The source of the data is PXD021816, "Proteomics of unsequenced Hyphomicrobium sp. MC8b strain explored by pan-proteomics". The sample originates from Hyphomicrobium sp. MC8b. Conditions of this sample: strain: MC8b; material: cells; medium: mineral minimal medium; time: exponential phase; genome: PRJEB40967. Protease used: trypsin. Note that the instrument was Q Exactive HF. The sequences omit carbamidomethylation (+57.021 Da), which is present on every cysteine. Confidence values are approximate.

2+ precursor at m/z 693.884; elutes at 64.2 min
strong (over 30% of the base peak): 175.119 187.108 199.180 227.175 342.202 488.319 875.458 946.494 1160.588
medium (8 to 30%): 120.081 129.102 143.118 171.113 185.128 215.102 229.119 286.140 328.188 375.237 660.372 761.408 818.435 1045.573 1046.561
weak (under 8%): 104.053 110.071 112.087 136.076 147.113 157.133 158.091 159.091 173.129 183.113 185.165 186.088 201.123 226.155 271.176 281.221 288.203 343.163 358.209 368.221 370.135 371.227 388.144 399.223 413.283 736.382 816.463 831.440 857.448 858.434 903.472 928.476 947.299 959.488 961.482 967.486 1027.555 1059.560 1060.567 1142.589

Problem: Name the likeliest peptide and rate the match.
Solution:
- LLDVAGGTGDISIR (prob. 0.99)

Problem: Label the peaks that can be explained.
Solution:
875.458,y9
946.494,y10
342.202,b3
199.180,a2
488.319,y4
227.175,b2
1160.588,y12
175.119,y1
187.108,DV-CO internal
1045.573,y11
818.435,y8
286.140,DVA internal
215.102,DV internal
375.237,y3
660.372,y6
328.188,LDV internal
229.119,LD internal
143.118,VA-CO internal
171.113,VA internal
761.408,y7
399.223,LDVA internal
173.129,IS-CO internal
928.476,y10-H2O
201.123,IS internal
858.434,y9-NH3
1142.589,y12-H2O
857.448,y9-H2O
288.203,y2
358.209,y3-NH3
158.091,y1-NH3
271.176,y2-NH3
183.113,IS-H2O internal
343.163,DVAG internal
1027.555,y11-H2O
112.087,R-NH3 immonium
186.088,AGG internal